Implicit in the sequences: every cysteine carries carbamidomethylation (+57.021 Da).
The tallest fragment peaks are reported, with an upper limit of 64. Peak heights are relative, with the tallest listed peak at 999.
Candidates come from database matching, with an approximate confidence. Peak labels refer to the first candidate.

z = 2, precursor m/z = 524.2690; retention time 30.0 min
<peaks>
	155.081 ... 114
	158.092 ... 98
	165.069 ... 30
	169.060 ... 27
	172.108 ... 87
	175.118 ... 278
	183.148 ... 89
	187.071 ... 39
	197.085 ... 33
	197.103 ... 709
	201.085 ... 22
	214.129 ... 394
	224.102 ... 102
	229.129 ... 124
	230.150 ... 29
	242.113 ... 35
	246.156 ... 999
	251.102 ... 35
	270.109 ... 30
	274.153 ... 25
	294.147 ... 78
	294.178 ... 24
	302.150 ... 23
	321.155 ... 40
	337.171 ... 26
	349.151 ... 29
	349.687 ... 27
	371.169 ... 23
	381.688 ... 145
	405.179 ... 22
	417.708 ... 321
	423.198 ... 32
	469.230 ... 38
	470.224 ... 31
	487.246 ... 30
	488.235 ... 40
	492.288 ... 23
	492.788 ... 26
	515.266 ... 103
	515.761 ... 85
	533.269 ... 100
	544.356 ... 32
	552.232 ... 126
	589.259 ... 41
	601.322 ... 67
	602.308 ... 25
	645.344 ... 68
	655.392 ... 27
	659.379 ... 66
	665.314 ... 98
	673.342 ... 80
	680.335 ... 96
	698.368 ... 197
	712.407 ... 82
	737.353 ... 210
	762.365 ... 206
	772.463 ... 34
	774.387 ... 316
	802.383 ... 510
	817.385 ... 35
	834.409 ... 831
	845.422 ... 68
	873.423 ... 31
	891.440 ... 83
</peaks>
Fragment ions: {"y2": 246.156, "y8": 834.409, "b2-NH3": 197.103, "b8": 802.383, "b2": 214.129, "y8++": 417.708, "a8": 774.387, "y1": 175.118, "y7": 737.353, "y2-NH3": 229.129, "int PG": 155.081, "b5": 515.266, "y5": 533.269, "y1-NH3": 158.092, "y6": 680.335, "parent-NH3++": 515.761, "b7": 673.342, "a7": 645.344, "a9": 845.422, "int PGFSAE": 589.259, "y8-NH3": 817.385, "b9": 873.423, "y9-NH3++": 487.246, "b7++": 337.171, "b6": 602.308, "int PGF": 302.150, "int AE": 201.085}
Candidate: GRPGFSAEAR
Match confidence: 0.99
PTMs: none; Molecular formula: C44H70N16O14; Mass error: -2.2 ppm; Explained intensity: 73%; Backbone bonds with an ion: 8 of 9; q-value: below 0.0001; From protein: 2-oxoglutarate dehydrogenase E1 component (sucA, Q9I3D3); Position in protein: 197-206; Taxon: Pseudomonas aeruginosa; Stretches of unproven order: G1-R2

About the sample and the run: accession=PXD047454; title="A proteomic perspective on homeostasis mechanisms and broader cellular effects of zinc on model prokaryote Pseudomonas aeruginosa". Taxonomy: Pseudomonas aeruginosa PAO1. Sample details: material: cells; medium: M9 minimal medium; time: 16 h (mid-log phase). Enzyme: trypsin. The data come from Q Exactive.